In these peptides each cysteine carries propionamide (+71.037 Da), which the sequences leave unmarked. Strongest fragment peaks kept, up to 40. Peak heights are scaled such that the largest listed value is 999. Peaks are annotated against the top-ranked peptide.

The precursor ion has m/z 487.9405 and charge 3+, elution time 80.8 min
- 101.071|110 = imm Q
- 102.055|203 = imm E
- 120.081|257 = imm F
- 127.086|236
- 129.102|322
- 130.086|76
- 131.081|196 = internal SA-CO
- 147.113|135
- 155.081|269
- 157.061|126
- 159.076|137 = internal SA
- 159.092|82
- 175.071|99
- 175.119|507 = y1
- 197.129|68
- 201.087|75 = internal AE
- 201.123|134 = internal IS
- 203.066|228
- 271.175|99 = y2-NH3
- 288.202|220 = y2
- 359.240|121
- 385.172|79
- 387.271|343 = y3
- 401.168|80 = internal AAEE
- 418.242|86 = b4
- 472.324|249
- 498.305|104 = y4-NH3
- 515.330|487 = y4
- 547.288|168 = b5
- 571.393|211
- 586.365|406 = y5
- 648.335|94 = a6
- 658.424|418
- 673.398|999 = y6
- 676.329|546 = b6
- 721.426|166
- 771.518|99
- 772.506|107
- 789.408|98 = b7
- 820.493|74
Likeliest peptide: KFAAEEISAQVLR
Posterior probability: 99%
Close rivals: none
Modifications: none
Molecular formula: C65H108N18O20
Error: +0.6 ppm
Share of listed intensity explained: 63%
Bonds covered: 9 of 12
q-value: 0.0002
Measured neutral mass: 1460.800 Da
Residues the ladder does not order: K1-A4

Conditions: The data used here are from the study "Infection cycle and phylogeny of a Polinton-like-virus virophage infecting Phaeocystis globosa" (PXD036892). Sample conditions: method: Q Exactive HF. The protein sample was treated with trypsin for digestion. Fragmented using HCD.